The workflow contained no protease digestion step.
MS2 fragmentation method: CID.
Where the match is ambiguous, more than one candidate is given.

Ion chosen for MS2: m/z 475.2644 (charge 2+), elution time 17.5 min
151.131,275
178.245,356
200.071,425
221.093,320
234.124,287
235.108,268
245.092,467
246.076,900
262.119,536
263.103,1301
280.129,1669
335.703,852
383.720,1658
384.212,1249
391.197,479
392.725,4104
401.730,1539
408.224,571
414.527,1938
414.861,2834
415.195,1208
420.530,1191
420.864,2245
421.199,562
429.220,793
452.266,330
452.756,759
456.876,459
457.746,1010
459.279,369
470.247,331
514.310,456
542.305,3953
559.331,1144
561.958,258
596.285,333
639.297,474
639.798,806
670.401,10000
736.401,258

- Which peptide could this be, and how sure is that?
  GRSGALKNF (prob. 0.99)

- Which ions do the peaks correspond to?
  280.129 y2 +NF, 408.224 y3 +K, 736.401 y7, 429.220 b5, 542.305 b6 +L, 670.401 b7 +K, 335.703 b7^2, 392.725 b8^2 +N, 262.119 y2-H2O, 263.103 y2-NH3, 391.197 y3-NH3, 383.720 b8-H2O^2, 384.212 b8-NH3^2, 514.310 a6

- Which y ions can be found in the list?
  y2, y3 and y7.

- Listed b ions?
  b5, b6, b7 and b8.

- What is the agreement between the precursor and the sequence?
  Expected m/z 475.2643; deviation +0.1 ppm.